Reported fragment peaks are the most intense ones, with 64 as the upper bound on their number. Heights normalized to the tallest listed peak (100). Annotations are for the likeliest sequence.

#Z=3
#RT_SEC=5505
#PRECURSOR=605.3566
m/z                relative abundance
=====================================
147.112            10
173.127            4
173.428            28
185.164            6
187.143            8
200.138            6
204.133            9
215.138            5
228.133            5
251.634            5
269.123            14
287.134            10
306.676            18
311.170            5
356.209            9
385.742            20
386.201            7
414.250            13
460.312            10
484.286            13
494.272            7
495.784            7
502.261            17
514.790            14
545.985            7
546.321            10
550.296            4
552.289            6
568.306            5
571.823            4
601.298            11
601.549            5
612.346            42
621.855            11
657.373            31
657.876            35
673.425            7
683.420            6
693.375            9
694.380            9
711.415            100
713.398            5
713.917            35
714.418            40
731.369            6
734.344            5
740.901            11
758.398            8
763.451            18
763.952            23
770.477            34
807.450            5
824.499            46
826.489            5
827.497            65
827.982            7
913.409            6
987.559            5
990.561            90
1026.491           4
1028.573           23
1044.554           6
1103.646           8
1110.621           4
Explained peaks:
ion	m/z
y1 +K	147.11
y4 +TVI	460.31
y6 +NV	673.43
y7 +P	770.48
y7^2	385.74
y8 +G	827.50
y8^2	414.25
y9 +Y	990.56
y9^2	495.78
y10 +I	1103.65
b5	484.29
b6 +Q	612.35
b6^2	306.68
b7 +V	711.42
b7^2	356.21
b8 +I	824.50
b9 +Y	987.56
y12-17^2	657.37
y13-17^2	713.92
a7	683.42
QV-28 internal	200.14
QV internal	228.13
GPN internal	269.12
PNV internal	311.17
y12-17^2+i	657.88
y13-17^2+i	714.42
Peptide candidates:
1. KGQGIQVIYGPNVTVIK, 99%
Mods: none; Chemical formula: C83H140N22O23; Error: +1.0 ppm; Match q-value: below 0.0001; Residues the ladder does not order: K1-I5, N12-V13, T14-I16

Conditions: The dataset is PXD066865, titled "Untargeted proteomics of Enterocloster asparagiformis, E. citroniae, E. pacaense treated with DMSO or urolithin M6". The sample: material: cell lysate; treatment: vehicle (DMSO); time: 4 h. Peptides were produced with trypsin as the protease. MS/MS acquired on Orbitrap Fusion.